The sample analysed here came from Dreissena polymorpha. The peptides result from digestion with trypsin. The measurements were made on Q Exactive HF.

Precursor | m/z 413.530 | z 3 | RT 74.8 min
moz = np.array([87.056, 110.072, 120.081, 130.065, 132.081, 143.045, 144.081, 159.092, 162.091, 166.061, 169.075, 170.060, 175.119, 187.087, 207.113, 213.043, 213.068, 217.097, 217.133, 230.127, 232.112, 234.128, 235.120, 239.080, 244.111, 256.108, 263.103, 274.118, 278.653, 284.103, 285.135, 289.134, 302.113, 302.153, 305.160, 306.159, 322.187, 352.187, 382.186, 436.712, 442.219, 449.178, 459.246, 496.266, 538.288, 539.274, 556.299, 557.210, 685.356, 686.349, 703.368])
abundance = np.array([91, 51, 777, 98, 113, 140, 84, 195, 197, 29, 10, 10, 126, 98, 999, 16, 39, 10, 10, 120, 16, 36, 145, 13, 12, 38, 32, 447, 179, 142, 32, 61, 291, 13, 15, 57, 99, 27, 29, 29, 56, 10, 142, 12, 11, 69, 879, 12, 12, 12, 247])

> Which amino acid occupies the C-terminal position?
Arginine, R.

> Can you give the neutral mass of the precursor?
1237.568 Da, the result of (m/z minus 1.00728) times 3.

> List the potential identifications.
SFDWFPHFR, probability 0.99

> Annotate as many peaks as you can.
207.113 is a2; 556.299 is y4; 120.081 is imm F; 274.118 is int DW-28; 302.113 is int DW; 703.368 is y5; 159.092 is imm W; 278.653 is y4^2; 235.120 is int PH; 459.246 is y3; 175.119 is y1; 230.127 is y3^2; 322.187 is y2; 539.274 is y4-17; 442.219 is y3-17; 110.072 is imm H; 263.103 is int FD; 285.135 is int HF; 436.712 is y6-17^2; 382.186 is int FPH; 352.187 is y5^2; 305.160 is y2-17; 538.288 is y4-18; 217.097 is b2-18

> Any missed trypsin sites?
Zero.

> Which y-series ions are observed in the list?
y1, y2, y3, y4 and y5.

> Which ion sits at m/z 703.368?
At m/z 703.368 the ion is y5, which denotes the last 5 residues (FPHFR), charge 1+.

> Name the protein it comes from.
Apple domain-containing protein (DPMN_079642, A0A9D4BQ93), residues 247 to 255 (not unique: other genes encoding it, 1).